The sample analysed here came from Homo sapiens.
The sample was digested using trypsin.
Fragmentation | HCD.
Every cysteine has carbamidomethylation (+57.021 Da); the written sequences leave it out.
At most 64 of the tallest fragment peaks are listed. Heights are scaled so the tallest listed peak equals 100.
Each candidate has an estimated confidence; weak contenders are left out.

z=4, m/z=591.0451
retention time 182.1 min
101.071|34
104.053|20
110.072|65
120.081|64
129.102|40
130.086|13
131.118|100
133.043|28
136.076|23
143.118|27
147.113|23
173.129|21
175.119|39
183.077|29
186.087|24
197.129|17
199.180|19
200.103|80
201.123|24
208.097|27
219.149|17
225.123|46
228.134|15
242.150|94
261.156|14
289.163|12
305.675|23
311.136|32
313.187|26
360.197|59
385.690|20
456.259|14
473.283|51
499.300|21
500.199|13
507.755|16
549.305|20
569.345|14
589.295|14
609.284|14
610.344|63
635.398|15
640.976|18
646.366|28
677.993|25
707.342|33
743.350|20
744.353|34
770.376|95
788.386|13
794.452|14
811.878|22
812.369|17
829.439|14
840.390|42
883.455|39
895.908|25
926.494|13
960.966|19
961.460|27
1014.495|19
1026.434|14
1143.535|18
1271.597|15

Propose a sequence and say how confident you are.
LQAQLQGHDVQEMLCHIANR - very strong

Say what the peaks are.
175.119: y1 +R | 289.163: y2 +N | 360.197: y3 +A | 473.283: y4 +I | 610.344: y5 +H | 305.675: y5 2+ | 770.376: y6 +C | 385.690: y6 2+ | 883.455: y7 +L | 1014.495: y8 +M | 507.755: y8 2+ | 1143.535: y9 +E | 1271.597: y10 +Q | 743.350: y12 2+ +DV | 811.878: y13 2+ +H | 840.390: y14 2+ +G | 960.966: y16 2+ +LQ | 640.976: y16 3+ | 707.342: y18 3+ +AQ | 242.150: b2 +LQ | 313.187: b3 +A | 456.259: y4-NH3 | 895.908: y15-NH3 2+ | 225.123: b2-NH3 | 186.087: int. QG | 200.103: int. QA | 228.134: int. VQ | 101.071: immonium Q | 104.053: immonium M | 110.072: immonium H | 133.043: immonium C(cam) | 961.460: y16 2+ M+1

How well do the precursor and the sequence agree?
theoretical_mz=591.0442; error=+1.5 ppm.

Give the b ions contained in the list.
b2 and b3.

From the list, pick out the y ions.
y1, y2, y3, y4, y5, y6, y7, y8, y9, y10, y12, y13, y14, y16 and y18.

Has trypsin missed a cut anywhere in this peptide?
Zero.